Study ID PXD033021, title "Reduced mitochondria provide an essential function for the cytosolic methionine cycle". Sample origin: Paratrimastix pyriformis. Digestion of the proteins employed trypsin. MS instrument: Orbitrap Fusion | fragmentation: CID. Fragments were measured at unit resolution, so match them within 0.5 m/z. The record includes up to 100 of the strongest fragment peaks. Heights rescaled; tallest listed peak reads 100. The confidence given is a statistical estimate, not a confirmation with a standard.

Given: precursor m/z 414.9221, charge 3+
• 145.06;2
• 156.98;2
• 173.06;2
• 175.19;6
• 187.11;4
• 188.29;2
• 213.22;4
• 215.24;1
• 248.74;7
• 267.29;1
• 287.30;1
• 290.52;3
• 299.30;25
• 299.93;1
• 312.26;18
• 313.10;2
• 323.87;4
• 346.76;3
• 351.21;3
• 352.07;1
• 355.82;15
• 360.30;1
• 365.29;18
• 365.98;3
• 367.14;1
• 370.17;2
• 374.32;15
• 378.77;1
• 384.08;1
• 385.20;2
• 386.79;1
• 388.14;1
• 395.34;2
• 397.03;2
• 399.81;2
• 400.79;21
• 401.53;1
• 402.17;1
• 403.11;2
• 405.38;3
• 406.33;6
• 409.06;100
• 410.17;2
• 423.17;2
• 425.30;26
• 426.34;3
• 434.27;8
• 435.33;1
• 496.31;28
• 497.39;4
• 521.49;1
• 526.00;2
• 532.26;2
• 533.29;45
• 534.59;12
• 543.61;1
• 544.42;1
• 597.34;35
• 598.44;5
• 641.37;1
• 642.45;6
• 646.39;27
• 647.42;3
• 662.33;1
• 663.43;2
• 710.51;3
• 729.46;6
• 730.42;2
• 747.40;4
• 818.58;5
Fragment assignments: y1 = 175.19; y3(2+) = 213.22; y4(2+) = 248.74; y5(2+) = 299.30; y2 = 312.26; b4(2+) = 323.87; y6-H2O(2+) = 346.76; y6(2+) = 355.82; b5-H2O(2+) = 365.29; b5(2+) = 374.32; b6-H2O(2+) = 400.79; y7(2+) = 405.38; a2 = 406.33; prec-H2O(3+) = 409.06; y3 = 425.30; y3 isotope = 426.34; b2 = 434.27; b2 isotope = 435.33; y4 = 496.31; y4 isotope = 497.39; b3 = 533.29; b8(2+) = 534.59; y5 = 597.34; y5 isotope = 598.44; b4 = 646.39; b4 isotope = 647.42; y6 = 710.51; b5-H2O = 729.46; b5-H2O isotope = 730.42; b5 = 747.40; b6 = 818.58
Putative IDs:
- (+229.16)-GFVLTALHR (prob. 99%)
Modified residues: a TMT 6/10/11-plex tag on the N-terminus; Molecular formula: C55[13C]4H96N15[15N]O13; Mass error: -0.2 ppm; Matched intensity: 87%; Bond coverage: 7 of 8; Protein match: Non-specific serine/threonine protein kinase (PAPYR_10880, A0ABQ8UAS8)